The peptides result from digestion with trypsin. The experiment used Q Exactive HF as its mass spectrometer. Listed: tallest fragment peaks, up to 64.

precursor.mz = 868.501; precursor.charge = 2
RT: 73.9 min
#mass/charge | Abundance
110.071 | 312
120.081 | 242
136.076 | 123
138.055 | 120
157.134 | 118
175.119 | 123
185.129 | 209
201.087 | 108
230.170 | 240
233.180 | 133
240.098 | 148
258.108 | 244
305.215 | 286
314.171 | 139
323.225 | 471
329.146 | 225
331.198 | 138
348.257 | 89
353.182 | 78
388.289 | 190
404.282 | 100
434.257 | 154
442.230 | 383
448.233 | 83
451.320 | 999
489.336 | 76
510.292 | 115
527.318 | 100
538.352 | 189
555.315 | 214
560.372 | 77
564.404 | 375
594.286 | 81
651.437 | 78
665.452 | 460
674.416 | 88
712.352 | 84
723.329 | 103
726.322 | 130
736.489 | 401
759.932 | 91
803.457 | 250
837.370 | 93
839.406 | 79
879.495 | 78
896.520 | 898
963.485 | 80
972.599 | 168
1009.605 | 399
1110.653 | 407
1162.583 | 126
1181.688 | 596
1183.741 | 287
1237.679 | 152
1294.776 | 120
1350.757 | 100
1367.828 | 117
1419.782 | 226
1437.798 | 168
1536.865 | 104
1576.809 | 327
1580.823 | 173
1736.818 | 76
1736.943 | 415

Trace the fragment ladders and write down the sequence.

The precursor, m/z 868.501 with charge state 2+, has neutral mass 1734.987 Da.

With water plus a proton (19.018) as the starting point, the y ladder from the C-terminus reads:
y1 451.320: +432.302 = K(+304.21)
y2 564.404: +113.084 = L/I
y3 665.452: +101.048 = T
y4 736.489: +71.037 = A
y5 896.520: +160.031 = C(+57.02)
y6 1009.605: +113.085 = L/I
y7 1110.653: +101.048 = T
y8 1181.688: +71.035 = A
y9 1294.776: +113.088 = L/I
Gap between the last y ion and the whole peptide (MH+): 441.22 = an unresolved gap

Take a proton (1.007) as the start and read the b series from the N-terminus:
b2 185.129: +184.122 = a gap consistent with A + L/I
b3 314.171: +129.042 = E
b4 442.230: +128.059 = Q
b5 555.315: +113.085 = L/I

Combined: [184.122 Da]EQLATLC(cam)ATLK(tmtpro). These steps give only the mass of each gap. Each L may be isoleucine.

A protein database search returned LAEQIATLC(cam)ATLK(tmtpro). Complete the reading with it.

Gap 184.122 -> LA (184.121)
The peptide's calculated mass is 1734.987 Da.

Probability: 99%
Interpreted peaks: 157.134: a2; 185.129: b2; 201.087: int(AE); 240.098: int(EQ-H2O); 258.108: int(EQ); 305.215: tag ion; 314.171: b3; 329.146: int(AEQ); 442.230: b4; 451.320: y1; 527.318: a5; 555.315: b5; 564.404: y2; 665.452: y3; 736.489: y4; 879.495: y5-NH3; 896.520: y5; 1009.605: y6; 1110.653: y7; 1181.688: y8; 1294.776: y9